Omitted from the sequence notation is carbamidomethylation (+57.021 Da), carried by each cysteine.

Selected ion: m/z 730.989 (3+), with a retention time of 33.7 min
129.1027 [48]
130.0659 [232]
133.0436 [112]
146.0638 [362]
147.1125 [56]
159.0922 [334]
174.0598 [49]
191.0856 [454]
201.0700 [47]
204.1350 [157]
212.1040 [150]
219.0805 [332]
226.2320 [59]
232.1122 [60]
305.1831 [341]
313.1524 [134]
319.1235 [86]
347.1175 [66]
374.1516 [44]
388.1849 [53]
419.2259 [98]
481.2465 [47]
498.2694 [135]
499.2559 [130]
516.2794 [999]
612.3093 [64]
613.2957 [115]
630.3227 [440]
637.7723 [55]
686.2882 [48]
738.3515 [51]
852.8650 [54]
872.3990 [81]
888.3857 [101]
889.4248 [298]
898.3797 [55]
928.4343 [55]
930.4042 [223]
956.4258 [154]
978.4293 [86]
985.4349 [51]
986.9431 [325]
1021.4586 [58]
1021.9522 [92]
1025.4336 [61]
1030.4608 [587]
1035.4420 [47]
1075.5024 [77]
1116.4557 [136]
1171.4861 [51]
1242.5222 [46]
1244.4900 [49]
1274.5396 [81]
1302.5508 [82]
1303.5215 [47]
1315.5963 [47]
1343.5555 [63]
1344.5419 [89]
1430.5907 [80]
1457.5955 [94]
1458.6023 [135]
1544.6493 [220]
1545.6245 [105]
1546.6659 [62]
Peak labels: [(147.11, "y1"), (204.14, "y2"), (305.18, "y3"), (419.23, "y4"), (516.28, "y5"), (630.32, "y6"), (889.42, "y8"), (1075.50, "y9"), (930.40, "y16^2+"), (986.94, "y17^2+"), (1030.46, "y18^2+"), (219.08, "b2"), (956.43, "b9"), (1116.46, "b10"), (1302.55, "b11"), (129.10, "y1-H2O"), (498.27, "y5-H2O"), (499.26, "y5-NH3"), (612.31, "y6-H2O"), (613.30, "y6-NH3"), (872.40, "y8-NH3"), (978.43, "y17-NH3^2+"), (1021.46, "y18-H2O^2+"), (1021.95, "y18-NH3^2+"), (201.07, "b2-H2O"), (191.09, "a2"), (928.43, "a9"), (1274.54, "a11"), (212.10, "NP internal"), (313.15, "PNT internal"), (319.12, "CW-CO internal"), (347.12, "CW internal"), (374.15, "CVN internal"), (133.04, "immonium C(cam)"), (159.09, "immonium W")]
Likeliest peptide: MSLN[-17.0265]GQRGECWCVNPNTGK
Confidence in the match: 0.45
Runners-up: MSLNGQ[-17.0265]RGECWCVNPNTGK, 0.25

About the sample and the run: Sampled organism(s): Homo sapiens. The peptides come from proteins digested with trypsin. Fragmentation was carried out by HCD, with Q Exactive HF as the instrument.